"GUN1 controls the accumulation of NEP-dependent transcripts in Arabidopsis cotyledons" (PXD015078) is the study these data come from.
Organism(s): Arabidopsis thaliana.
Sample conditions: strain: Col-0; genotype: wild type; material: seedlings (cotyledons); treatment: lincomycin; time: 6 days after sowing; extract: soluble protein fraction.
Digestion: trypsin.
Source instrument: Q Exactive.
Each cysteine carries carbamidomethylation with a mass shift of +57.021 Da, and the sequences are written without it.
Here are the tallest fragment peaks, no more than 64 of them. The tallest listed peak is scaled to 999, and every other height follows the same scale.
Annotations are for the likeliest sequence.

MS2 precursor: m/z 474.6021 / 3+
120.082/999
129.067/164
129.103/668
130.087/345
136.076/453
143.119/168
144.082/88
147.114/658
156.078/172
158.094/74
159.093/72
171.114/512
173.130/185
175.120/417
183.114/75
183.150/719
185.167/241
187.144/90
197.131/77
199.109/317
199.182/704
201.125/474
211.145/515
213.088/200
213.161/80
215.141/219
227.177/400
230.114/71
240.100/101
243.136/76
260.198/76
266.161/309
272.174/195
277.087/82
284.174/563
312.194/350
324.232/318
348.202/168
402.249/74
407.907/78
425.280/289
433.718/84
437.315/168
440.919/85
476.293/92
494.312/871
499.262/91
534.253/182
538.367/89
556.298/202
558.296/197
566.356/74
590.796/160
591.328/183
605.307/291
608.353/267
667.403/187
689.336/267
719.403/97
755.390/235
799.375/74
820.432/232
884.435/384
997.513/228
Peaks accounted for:
  147.114 y1
  284.174 y2
  494.312 y4
  608.353 y5
  755.390 y6
  884.435 y7
  997.513 y8
  499.262 y8^2
  440.919 y11^3
  199.109 b2
  312.194 b3
  425.280 b4
  538.367 b5
  667.403 b6
  129.103 y1-18
  130.087 y1-17
  266.161 y2-18
  591.328 y5-17
  820.432 y7-64
  433.718 y7-18^2
  171.114 a2
  324.232 int(PLL)
  437.315 int(PLLI)
  566.356 int(PLLIE)
Top hit: TPLLIEM[Oxidation]NPIHK 99%
Modified residues: oxidation on M7
Elemental formula: C64H108N16O18S
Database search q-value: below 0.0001
Measured neutral mass: 1420.784 Da